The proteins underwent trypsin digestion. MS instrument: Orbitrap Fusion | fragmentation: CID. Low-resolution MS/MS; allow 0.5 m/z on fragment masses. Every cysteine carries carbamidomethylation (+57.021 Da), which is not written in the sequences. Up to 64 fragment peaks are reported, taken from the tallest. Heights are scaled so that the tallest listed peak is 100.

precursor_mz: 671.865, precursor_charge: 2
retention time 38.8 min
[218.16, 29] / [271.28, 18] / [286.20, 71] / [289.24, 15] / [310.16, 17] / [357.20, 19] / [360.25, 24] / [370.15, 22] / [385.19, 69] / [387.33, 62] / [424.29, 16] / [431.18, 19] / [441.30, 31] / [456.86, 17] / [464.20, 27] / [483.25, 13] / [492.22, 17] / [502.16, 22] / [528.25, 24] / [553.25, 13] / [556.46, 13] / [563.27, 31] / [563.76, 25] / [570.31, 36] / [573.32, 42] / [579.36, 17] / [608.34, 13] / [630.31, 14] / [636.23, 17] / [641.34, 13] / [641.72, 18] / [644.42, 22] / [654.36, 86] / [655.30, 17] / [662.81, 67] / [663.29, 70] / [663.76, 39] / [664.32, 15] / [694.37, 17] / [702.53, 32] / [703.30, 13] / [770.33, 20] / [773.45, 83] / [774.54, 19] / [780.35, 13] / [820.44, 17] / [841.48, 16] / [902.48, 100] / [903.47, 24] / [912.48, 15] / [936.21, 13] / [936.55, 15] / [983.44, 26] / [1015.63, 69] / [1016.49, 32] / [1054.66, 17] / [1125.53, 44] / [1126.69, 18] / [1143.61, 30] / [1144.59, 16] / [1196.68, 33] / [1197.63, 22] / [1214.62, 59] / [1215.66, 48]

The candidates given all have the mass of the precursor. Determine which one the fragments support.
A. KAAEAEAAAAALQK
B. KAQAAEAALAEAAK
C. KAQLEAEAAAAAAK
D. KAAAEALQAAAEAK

KAQLEAEAAAAAAK, candidate C. b and y ions matched in the spectrum: 4 for A, 10 for B, 27 for C and 8 for D.

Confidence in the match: near certain, 99%
Assignments:
218.16: y2
271.28: y3-H2O
289.24: y3
310.16: b3-H2O
360.25: y4
387.33: y9^2
424.29: b4-NH3
431.18: y5
441.30: b4
456.86: b9^2
553.25: b5-NH3
563.27: b12^2 or y12-H2O^2
570.31: b5
573.32: y7
641.34: b6
662.81: precursor-H2O^2
702.53: y8
770.33: b7
773.45: y9
774.54: y9 iso1
841.48: b8
902.48: y10
903.47: y10 iso1
912.48: b9
983.44: b10
1015.63: y11
1016.49: y11 iso1
1054.66: b11
1125.53: b12
1126.69: b12 iso1
1143.61: y12
1144.59: y12 iso1
1196.68: b13
1214.62: y13
1215.66: y13 iso1